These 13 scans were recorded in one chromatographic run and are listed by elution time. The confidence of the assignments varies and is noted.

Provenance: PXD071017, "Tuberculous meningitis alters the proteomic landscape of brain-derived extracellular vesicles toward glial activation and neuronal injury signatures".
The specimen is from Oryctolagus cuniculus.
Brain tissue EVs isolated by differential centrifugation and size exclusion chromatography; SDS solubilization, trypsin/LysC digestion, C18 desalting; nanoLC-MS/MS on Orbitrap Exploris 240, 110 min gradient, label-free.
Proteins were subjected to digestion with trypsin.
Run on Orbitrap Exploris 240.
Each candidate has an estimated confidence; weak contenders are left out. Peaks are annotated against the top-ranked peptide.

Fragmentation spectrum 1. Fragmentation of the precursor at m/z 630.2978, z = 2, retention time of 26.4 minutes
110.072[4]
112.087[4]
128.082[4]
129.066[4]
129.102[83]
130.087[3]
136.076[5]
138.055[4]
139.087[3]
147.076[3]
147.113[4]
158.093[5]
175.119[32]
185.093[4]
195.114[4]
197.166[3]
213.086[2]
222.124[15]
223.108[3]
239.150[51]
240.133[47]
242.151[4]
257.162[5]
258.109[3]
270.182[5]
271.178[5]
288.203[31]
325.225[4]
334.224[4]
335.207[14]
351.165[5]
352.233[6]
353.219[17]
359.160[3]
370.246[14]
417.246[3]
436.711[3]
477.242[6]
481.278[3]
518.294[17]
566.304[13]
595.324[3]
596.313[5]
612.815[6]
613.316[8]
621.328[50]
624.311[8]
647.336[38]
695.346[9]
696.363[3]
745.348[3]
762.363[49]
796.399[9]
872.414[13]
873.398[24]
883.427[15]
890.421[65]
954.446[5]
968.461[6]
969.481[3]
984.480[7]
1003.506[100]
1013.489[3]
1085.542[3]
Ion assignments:
* 175.12 = y(1)
* 477.24 = y(5)
* 624.31 = y(6)
* 695.35 = y(7)
* 796.40 = y(8)
* 883.43 = y(9)
* 984.48 = y(10)
* 158.09 = y(1)-NH3
* 258.11 = b(3)-H2O
* 359.16 = b(4)-H2O
* 147.08 = a(2)
* 112.09 = imm R-NH3
Putative peptide: SSTTSTAFSTGGR (confidence 90%)
Formula: C50H82N16O22; Share of listed intensity explained: 12%; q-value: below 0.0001; Neutral mass: 1258.581 Da; Order taken from the database: S1-T3, S9-G12

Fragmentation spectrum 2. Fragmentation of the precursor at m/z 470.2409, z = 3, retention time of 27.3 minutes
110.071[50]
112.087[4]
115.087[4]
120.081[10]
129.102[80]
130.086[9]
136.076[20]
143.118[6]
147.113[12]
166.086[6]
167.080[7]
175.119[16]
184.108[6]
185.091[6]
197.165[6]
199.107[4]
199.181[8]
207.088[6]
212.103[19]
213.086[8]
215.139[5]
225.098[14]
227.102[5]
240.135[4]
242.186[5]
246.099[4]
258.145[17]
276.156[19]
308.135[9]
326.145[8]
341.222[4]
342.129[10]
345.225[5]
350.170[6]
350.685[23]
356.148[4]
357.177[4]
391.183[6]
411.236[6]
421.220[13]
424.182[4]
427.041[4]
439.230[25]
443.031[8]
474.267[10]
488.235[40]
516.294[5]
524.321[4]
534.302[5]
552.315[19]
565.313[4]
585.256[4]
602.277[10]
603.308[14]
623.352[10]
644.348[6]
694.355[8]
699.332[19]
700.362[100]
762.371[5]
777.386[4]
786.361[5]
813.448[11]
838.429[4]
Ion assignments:
* 147.11 = y(1)
* 276.16 = y(2)
* 391.18 = y(3)
* 488.24 = y(4)
* 602.28 = y(5)
* 699.33 = y(6)
* 350.17 = y(6)^2
* 786.36 = y(7)
* 225.10 = b(2)
* 326.15 = b(3)
* 439.23 = b(4)
* 552.32 = b(5)
* 623.35 = b(6)
* 129.10 = y(1)-H2O
* 130.09 = y(1)-NH3
* 258.15 = y(2)-H2O
* 585.26 = y(5)-NH3
* 207.09 = b(2)-H2O
* 308.14 = b(3)-H2O
* 421.22 = b(4)-H2O
* 534.30 = b(5)-H2O
* 411.24 = a(4)
* 524.32 = a(5)
* 342.13 = int. PDE
* 424.18 = int. PNPD
* 110.07 = imm H
Putative peptide: HSTILASPNPDEK (confidence 99%)
Formula: C60H97N17O22; Share of listed intensity explained: 52%; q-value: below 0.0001; Neutral mass: 1407.701 Da; Order taken from the database: H1-S2

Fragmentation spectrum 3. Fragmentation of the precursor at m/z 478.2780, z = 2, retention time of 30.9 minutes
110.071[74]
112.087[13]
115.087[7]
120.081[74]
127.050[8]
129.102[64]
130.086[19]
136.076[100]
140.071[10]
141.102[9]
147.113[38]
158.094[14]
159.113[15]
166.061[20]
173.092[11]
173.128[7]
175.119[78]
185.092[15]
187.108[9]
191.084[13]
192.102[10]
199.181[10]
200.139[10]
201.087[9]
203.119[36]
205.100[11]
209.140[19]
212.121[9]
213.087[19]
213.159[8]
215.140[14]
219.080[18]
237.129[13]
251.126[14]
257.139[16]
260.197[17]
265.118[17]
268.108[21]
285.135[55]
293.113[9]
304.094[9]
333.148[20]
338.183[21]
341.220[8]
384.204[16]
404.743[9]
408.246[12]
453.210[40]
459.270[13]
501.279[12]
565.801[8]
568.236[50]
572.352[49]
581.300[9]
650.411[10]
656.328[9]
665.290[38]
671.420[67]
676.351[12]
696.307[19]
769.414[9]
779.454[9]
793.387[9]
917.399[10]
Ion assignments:
* 175.12 = y(1)
* 459.27 = y(4)
* 572.35 = y(5)
* 671.42 = y(6)
* 404.74 = y(7)^2
* 285.14 = b(2)
* 384.20 = b(3)
* 158.09 = y(1)-NH3
* 257.14 = a(2)
* 110.07 = imm H
* 112.09 = imm R-NH3
* 120.08 = imm F
Putative peptide: FHVLVANR (confidence 99%)
Formula: C44H70N14O10; Share of listed intensity explained: 34%; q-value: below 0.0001; Neutral mass: 954.541 Da; Order taken from the database: V5-N7

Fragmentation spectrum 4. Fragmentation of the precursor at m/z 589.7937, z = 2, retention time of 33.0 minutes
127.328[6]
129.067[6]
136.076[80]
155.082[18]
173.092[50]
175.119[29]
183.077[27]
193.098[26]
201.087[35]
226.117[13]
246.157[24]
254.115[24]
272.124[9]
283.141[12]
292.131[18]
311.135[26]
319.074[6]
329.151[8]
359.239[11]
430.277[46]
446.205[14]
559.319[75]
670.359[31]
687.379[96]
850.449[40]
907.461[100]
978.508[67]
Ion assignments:
* 175.12 = y(1)
* 246.16 = y(2)
* 359.24 = y(3)
* 430.28 = y(4)
* 559.32 = y(5)
* 687.38 = y(6)
* 850.45 = y(7)
* 907.46 = y(8)
* 978.51 = y(9)
* 201.09 = b(2)
* 272.12 = b(3)
* 670.36 = y(6)-NH3
* 183.08 = b(2)-H2O
* 254.12 = b(3)-H2O
* 311.14 = b(4)-H2O
* 173.09 = a(2)
* 129.07 = int. AG
* 292.13 = int. YQ
* 136.08 = imm Y
Putative peptide: EAAGYQEALAR (confidence 99%)
Formula: C50H79N15O18; Share of listed intensity explained: 88%; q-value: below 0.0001; Neutral mass: 1177.573 Da; Order taken from the database: E1-A2

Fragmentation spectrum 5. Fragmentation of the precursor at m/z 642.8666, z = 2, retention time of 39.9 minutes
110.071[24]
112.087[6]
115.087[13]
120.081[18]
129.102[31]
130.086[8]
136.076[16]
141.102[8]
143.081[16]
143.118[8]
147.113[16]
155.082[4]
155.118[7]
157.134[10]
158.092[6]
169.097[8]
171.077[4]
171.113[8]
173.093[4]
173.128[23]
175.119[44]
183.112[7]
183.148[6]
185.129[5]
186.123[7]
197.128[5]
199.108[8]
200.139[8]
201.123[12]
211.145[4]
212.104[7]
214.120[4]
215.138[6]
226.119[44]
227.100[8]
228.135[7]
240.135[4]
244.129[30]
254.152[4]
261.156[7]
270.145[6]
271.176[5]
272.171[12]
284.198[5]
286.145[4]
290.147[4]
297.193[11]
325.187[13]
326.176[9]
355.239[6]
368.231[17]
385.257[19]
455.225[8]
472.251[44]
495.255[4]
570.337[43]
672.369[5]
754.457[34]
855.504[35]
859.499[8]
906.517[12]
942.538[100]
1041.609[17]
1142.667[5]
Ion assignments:
* 175.12 = y(1)
* 385.26 = y(3)
* 570.34 = y(5)
* 754.46 = y(7)
* 855.50 = y(8)
* 942.54 = y(9)
* 1041.61 = y(10)
* 143.08 = b(2)
* 244.13 = b(3)
* 158.09 = y(1)-NH3
* 271.18 = y(2)-NH3
* 368.23 = y(3)-NH3
* 226.12 = b(3)-H2O
* 325.19 = b(4)-H2O
* 115.09 = a(2)
* 155.08 = int. AT-H2O
* 157.13 = int. LA-CO
* 173.09 = int. AT
* 173.13 = int. TV-CO
* 183.11 = int. TV-H2O
* 183.15 = int. PL-CO
* 185.13 = int. LA
* 197.13 = int. TL-H2O
* 201.12 = int. TV
* 211.15 = int. PL
* 215.14 = int. TL
* 112.09 = imm R-NH3
Putative peptide: AATVSTLAGQPLR (confidence 99%)
Formula: C55H97N17O18; Share of listed intensity explained: 59%; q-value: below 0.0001; Neutral mass: 1283.719 Da; Order taken from the database: L7-A8, G9-Q10, P11-L12

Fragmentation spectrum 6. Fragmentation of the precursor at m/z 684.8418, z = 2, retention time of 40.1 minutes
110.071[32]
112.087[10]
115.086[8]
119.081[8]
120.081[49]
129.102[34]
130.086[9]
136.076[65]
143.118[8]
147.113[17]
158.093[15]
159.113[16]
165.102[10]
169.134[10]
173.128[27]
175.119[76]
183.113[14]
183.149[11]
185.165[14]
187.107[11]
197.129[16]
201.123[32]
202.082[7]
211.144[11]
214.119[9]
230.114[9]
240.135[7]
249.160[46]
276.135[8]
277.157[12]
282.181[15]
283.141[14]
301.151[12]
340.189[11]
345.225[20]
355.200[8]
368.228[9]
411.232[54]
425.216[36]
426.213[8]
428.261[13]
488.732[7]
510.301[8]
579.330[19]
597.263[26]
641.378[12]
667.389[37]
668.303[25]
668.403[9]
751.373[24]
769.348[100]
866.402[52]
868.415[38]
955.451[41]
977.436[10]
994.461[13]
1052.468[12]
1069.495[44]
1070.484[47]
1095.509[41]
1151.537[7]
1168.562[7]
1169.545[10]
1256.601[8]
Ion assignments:
* 175.12 = y(1)
* 425.22 = y(3)
* 597.26 = y(5)
* 668.30 = y(6)
* 769.35 = y(7)
* 868.42 = y(8)
* 955.45 = y(9)
* 1069.50 = y(10)
* 1168.56 = y(11)
* 201.12 = b(2)
* 158.09 = y(1)-NH3
* 1052.47 = y(10)-NH3
* 1151.54 = y(11)-NH3
* 183.11 = b(2)-H2O
* 282.18 = b(3)-H2O
* 173.13 = a(2)
* 159.11 = int. SV-CO
* 187.11 = int. SV
* 202.08 = int. NS
* 214.12 = int. VN
* 230.11 = int. TAG
* 283.14 = int. SVN-H2O
* 301.15 = int. SVN
* 112.09 = imm R-NH3
* 136.08 = imm Y
Putative peptide: LSVNSVTAGDYSR (confidence 90%)
Formula: C57H93N17O22; Share of listed intensity explained: 48%; Neutral mass: 1367.669 Da; Order taken from the database: L1-S2, G9-D10, Y11-S12

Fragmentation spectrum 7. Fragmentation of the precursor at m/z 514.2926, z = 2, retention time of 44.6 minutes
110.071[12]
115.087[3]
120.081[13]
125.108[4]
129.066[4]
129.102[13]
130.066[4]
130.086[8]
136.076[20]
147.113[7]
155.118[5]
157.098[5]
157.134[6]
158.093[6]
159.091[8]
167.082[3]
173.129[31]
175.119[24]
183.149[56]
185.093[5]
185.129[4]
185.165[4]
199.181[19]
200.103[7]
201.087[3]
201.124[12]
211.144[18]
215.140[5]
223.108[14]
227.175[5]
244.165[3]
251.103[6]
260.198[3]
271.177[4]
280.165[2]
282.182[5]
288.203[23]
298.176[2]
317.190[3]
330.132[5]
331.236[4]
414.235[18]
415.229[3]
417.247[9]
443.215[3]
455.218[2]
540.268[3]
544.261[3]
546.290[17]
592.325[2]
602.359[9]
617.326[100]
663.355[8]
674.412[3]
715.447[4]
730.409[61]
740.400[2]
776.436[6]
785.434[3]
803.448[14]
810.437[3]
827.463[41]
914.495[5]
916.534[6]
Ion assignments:
* 175.12 = y(1)
* 288.20 = y(2)
* 417.25 = y(3)
* 546.29 = y(4)
* 617.33 = y(5)
* 730.41 = y(6)
* 827.46 = y(7)
* 414.24 = y(7)^2
* 914.50 = y(8)
* 201.12 = b(2)
* 298.18 = b(3)
* 158.09 = y(1)-NH3
* 271.18 = y(2)-NH3
* 810.44 = y(7)-NH3
* 280.17 = b(3)-H2O
* 173.13 = a(2)
* 157.10 = int. SP-CO
* 157.13 = int. LA-CO
* 167.08 = int. SP-H2O
* 183.15 = int. PL-CO
* 185.09 = int. SP
* 185.13 = int. LA
* 201.09 = int. AE
* 211.14 = int. PL
* 282.18 = int. PLA
* 330.13 = int. AEE
* 443.22 = int. LAEE
* 540.27 = int. PLAEE
Putative peptide: LSPLAEELR (confidence 99%)
Formula: C45H78N12O15; Share of listed intensity explained: 67%; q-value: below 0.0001; Neutral mass: 1026.571 Da; Order taken from the database: none

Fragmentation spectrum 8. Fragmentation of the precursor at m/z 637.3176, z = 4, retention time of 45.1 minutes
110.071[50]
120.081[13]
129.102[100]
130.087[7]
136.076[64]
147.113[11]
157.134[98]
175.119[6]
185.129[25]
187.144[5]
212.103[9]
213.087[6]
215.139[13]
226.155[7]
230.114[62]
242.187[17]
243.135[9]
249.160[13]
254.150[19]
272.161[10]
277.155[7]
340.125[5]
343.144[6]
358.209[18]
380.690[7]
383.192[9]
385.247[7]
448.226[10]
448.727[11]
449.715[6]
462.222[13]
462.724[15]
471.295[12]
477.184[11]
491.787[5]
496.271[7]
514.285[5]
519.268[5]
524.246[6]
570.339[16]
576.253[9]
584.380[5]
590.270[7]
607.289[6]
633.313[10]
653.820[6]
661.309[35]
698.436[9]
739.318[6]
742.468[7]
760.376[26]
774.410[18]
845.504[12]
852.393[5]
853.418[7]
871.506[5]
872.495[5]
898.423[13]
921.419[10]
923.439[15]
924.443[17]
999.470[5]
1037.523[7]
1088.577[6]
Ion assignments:
* 175.12 = y(1)
* 570.34 = y(5)
* 698.44 = y(6)
* 845.50 = y(7)
* 491.79 = y(8)^2
* 110.07 = imm H
* 120.08 = imm F
* 136.08 = imm Y
Putative peptide: VNESSHYDVAFTDVHFKPGQIR (confidence 60%)
Neutral mass: 2545.241 Da

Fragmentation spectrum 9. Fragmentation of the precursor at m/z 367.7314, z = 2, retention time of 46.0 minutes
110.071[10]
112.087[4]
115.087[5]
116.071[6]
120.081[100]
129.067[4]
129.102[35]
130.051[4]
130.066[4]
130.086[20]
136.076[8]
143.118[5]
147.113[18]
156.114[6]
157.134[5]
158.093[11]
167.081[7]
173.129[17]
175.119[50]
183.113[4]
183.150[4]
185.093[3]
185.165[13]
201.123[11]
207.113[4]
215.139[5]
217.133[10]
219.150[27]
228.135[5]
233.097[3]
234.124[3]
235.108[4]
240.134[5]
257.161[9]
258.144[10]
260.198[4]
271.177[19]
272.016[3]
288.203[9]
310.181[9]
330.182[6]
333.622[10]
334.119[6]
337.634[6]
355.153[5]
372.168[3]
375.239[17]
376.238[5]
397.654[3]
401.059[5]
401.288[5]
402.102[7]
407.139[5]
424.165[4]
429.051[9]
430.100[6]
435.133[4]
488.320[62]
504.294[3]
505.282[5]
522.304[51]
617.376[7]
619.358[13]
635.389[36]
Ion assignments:
* 147.11 = y(1)
* 129.10 = y(1)-H2O
* 130.09 = y(1)-NH3
* 183.11 = b(2)-NH3
* 257.16 = b(5)-H2O^2
* 120.08 = imm F
Putative peptide: KAIAFGK (confidence 60%)
Neutral mass: 733.448 Da

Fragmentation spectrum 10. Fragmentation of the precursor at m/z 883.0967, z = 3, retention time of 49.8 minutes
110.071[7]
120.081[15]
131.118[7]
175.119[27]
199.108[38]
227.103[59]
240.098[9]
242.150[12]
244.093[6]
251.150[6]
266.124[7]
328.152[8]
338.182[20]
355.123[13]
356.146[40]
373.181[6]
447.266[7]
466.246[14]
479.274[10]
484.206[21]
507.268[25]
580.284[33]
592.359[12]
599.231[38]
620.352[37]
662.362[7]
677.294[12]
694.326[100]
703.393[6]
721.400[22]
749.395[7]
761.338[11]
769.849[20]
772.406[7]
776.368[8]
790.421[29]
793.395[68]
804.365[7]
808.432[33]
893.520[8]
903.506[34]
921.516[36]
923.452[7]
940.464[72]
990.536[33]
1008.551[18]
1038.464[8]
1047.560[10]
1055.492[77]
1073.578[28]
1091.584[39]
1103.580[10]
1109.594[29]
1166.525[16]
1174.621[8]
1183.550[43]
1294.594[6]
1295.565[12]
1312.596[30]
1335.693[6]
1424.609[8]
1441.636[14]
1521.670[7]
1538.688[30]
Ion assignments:
* 175.12 = y(1)
* 338.18 = y(2)
* 466.25 = y(3)
* 580.28 = y(4)
* 694.33 = y(5)
* 793.40 = y(6)
* 940.46 = y(7)
* 1055.49 = y(8)
* 1183.55 = y(9)
* 1312.60 = y(10)
* 1441.64 = y(11)
* 1538.69 = y(12)
* 769.85 = y(12)^2
* 242.15 = b(2)
* 507.27 = b(5)
* 620.35 = b(6)
* 721.40 = b(7)
* 808.43 = b(8)
* 921.52 = b(9)
* 1008.55 = b(10)
* 1109.59 = b(11)
* 1335.69 = b(13)
* 677.29 = y(5)-NH3
* 776.37 = y(6)-NH3
* 1038.46 = y(8)-NH3
* 1166.53 = y(9)-NH3
* 1294.59 = y(10)-H2O
* 1295.57 = y(10)-NH3
* 1424.61 = y(11)-NH3
* 1521.67 = y(12)-NH3
* 761.34 = y(12)-NH3^2
* 703.39 = b(7)-H2O
* 790.42 = b(8)-H2O
* 903.51 = b(9)-H2O
* 990.54 = b(10)-H2O
* 1091.58 = b(11)-H2O
* 479.27 = a(5)
* 592.36 = a(6)
* 893.52 = a(9)
* 199.11 = int. TP
* 227.10 = int. PE
* 244.09 = int. QD
* 251.15 = int. HL
* 266.12 = int. GAH
* 328.15 = int. TPE
* 356.15 = int. PEE
* 484.21 = int. PEEQ
* 599.23 = int. PEEQD
* 110.07 = imm H
* 120.08 = imm F
Putative peptide: LQGAHLTSISTPEEQDFVNNQYR (confidence 99%)
Formula: C114H175N33O40; Share of listed intensity explained: 91%; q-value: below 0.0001; Neutral mass: 2646.268 Da; Order taken from the database: L1-Q2, G3-H5

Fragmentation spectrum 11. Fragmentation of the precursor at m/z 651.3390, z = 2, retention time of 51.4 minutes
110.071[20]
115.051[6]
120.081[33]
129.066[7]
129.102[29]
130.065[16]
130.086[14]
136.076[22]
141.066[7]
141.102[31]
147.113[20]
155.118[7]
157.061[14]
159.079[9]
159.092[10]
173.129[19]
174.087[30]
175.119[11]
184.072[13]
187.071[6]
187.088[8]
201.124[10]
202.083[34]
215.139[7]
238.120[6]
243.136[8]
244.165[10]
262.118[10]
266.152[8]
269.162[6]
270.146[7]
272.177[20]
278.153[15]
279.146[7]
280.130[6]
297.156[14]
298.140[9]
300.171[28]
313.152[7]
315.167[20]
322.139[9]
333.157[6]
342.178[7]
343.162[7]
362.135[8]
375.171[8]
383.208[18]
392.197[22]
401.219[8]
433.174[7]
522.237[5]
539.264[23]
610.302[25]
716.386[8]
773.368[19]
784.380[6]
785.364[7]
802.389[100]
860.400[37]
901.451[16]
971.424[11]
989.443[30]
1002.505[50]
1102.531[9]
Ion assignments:
* 175.12 = y(1)
* 802.39 = y(7)
* 901.45 = y(8)
* 1002.51 = y(9)
* 300.17 = b(2)
* 401.22 = b(3)
* 342.18 = y(3)-NH3
* 784.38 = y(7)-H2O
* 785.36 = y(7)-NH3
* 383.21 = b(3)-H2O
* 272.18 = a(2)
* 313.15 = int. PTN
* 159.09 = imm W
Putative peptide: LWTVPTNMPSR (confidence 90%)
Formula: C58H92N16O16S; Share of listed intensity explained: 28%; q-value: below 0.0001; Neutral mass: 1300.663 Da; Order taken from the database: L1-W2, P5-S10
Looks chimeric with: NSLESYAFNMK (2+), giving y(1) 147.11, b(2) 202.08, y(2) 278.15, b(3) 315.17, y(3) 392.20, y(4) 539.26, y(5) 610.30, y(6) 773.37, y(7) 860.40, y(8) 989.44, y(9) 1102.53

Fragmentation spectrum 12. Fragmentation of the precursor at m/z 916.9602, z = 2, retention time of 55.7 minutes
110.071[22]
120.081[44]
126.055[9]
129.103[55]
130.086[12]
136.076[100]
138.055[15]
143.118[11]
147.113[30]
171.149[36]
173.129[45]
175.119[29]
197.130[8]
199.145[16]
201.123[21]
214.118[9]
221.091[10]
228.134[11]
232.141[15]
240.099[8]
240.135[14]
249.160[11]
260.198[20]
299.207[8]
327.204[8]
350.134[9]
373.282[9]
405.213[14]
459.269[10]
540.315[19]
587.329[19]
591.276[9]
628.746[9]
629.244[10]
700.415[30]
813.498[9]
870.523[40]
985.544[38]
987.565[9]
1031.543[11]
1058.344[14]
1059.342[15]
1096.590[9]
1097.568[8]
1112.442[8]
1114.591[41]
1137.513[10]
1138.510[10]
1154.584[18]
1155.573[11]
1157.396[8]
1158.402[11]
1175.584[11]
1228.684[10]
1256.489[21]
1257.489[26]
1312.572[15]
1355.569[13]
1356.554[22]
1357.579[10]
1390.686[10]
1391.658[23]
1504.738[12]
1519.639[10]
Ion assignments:
* 175.12 = y(1)
* 1031.54 = y(9)
* 1504.74 = y(14)
* 228.13 = b(2)
Putative peptide: VQTTADSVSDEAELLVR (confidence 60%) or SIYGEKFEDENFLLK picked at isotope +1 (confidence 20%)
Different peptides fit this precursor.
Neutral mass: 1831.906 Da

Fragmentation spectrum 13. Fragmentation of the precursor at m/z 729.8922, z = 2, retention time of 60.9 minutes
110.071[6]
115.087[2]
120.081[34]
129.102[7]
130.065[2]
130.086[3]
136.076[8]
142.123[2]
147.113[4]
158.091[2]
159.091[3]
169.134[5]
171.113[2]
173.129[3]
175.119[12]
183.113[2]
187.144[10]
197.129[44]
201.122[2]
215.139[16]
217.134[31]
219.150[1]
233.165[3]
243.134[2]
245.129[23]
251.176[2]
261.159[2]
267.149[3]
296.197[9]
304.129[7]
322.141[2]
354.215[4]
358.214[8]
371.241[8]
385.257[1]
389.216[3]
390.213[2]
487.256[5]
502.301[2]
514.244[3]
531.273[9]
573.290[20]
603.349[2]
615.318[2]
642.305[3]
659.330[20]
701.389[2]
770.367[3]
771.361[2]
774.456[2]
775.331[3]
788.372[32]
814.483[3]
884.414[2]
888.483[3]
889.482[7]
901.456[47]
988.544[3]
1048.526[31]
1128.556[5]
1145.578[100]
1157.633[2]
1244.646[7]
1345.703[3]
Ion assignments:
* 175.12 = y(1)
* 371.24 = y(3)
* 531.27 = y(4)
* 659.33 = y(5)
* 788.37 = y(6)
* 901.46 = y(7)
* 1048.53 = y(8)
* 1145.58 = y(9)
* 573.29 = y(9)^2
* 1244.65 = y(10)
* 1345.70 = y(11)
* 215.14 = b(2)
* 158.09 = y(1)-NH3
* 354.22 = y(3)-NH3
* 514.24 = y(4)-NH3
* 642.31 = y(5)-NH3
* 770.37 = y(6)-H2O
* 1128.56 = y(9)-NH3
* 197.13 = b(2)-H2O
* 296.20 = b(3)-H2O
* 187.14 = a(2)
* 173.13 = int. TV-CO
* 183.11 = int. TV-H2O
* 201.12 = int. TV
* 217.13 = int. PF-CO
* 233.17 = int. FL-CO
* 243.13 = int. LE
* 245.13 = int. PF
* 261.16 = int. FL
* 358.21 = int. PFL
* 487.26 = int. PFLE
* 615.32 = int. PFLEQ
* 120.08 = imm F
Putative peptide: ITVPFLEQC[Carbamidomethyl]PVR (confidence 99%)
Formula: C66H107N17O18S; Share of listed intensity explained: 84%; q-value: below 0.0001; Neutral mass: 1457.770 Da; Order taken from the database: P10-V11